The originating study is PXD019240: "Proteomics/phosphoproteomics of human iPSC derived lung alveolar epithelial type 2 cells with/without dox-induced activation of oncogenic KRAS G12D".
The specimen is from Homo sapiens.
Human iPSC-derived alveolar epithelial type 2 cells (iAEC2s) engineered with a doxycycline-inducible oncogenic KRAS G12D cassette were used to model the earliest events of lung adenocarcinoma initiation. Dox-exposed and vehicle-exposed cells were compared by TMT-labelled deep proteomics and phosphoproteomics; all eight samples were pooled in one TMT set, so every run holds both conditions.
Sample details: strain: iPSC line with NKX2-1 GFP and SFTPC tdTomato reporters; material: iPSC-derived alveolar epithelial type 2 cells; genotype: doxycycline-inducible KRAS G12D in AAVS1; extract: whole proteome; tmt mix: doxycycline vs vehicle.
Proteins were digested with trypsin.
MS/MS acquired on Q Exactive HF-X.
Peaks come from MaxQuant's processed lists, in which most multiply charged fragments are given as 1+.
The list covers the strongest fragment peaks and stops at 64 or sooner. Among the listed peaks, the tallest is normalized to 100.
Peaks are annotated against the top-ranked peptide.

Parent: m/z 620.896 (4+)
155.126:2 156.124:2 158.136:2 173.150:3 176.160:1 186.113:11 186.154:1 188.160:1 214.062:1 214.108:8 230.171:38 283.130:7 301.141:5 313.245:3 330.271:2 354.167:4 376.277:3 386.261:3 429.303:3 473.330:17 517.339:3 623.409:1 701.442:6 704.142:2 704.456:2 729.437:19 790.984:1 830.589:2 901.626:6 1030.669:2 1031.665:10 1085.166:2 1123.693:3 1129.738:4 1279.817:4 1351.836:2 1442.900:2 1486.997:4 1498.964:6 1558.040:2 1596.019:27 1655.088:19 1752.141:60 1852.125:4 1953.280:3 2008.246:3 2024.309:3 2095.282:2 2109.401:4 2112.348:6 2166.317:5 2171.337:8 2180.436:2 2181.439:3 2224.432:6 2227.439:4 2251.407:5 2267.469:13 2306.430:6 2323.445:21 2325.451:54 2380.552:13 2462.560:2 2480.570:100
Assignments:
376.277: y1
473.330: y2
830.589: y3
901.626: y4
1030.669: y5
1129.738: y6
1486.997: y7
1558.040: y8
1655.088: y9
1752.141: y10
729.437: b4
1351.836: b8
2008.246: b12
701.442: a4
2480.570: parent
623.409: int PPAK(+229.16)
230.171: intact tag
Top candidate: (+229.16)-LSAK(+100.02)PPAK(+229.16)VEAK(+229.16)PK(+229.16)
P(correct): 80%
Close rivals: anything else (20%)
Observed mass: 2479.555 Da